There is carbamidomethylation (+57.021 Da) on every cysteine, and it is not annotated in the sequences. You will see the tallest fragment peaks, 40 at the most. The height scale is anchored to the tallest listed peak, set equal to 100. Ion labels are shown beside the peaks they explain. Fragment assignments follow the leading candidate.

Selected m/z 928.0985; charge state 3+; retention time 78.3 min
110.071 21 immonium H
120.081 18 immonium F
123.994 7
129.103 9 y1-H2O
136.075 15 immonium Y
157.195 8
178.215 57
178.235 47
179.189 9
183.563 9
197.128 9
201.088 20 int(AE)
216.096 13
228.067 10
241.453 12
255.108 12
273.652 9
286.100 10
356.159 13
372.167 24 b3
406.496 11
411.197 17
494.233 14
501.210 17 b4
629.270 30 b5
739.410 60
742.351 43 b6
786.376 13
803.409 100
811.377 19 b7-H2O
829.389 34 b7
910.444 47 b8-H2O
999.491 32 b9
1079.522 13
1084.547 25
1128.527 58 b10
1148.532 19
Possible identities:
1. AYHEQLSVAEITNACFEPSNQM[+15.9949]VK [0.90]
Calculated monoisotopic mass: 2781.2738 Da | Mass error: -0.1 ppm | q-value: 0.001 | Protein: Tubulin alpha chain (LOC100480515, G1M0C1) | Order not fixed by the main ion series: A1-H3, V8-A9, I11-K24

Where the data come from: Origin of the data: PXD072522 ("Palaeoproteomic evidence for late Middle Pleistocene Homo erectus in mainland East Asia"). Experimental condition: method: data-dependent acquisition. Enzyme used for proteolysis: trypsin. Fragmentation technique: HCD.